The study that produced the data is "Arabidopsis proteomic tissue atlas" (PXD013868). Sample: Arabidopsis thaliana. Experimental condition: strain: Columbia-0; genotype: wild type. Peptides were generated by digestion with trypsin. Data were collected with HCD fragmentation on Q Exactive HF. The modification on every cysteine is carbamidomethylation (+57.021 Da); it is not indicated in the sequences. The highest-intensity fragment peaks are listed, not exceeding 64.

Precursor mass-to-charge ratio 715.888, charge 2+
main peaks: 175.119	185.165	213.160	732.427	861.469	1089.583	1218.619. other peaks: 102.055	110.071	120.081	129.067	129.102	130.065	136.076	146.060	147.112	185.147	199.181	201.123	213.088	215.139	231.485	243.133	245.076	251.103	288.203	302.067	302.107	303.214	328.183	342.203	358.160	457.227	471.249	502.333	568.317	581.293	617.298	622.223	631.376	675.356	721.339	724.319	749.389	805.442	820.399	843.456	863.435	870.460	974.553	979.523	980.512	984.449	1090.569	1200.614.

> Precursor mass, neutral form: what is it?
From (m/z − 1.00728) × 2 we get 1429.761 Da.

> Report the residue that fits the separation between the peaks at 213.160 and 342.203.
It works out to 129.043, which fits glutamate (E) (residue mass 129.043).

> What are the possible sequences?
VLEDLETETLLR
Reliability: near certain

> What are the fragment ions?
y1 +R (175.119), y2 +L (288.203), y4 +TL (502.333), y5 +E (631.376), y6 +T (732.427), y7 +E (861.469), y8 +L (974.553), y9 +D (1089.583), y10 +E (1218.619), b2 +VL (213.160), b3 +E (342.203), b4 +D (457.227), y7-H2O (843.456), y10-H2O (1200.614), a2 (185.165), int. TL (215.139), int. LE (243.133), int. ED (245.076), int. LED (358.160), int. LEDL (471.249), imm(E) (102.055)

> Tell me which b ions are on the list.
b2, b3 and b4.

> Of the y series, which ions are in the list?
y1, y2, y4, y5, y6, y7, y8, y9 and y10.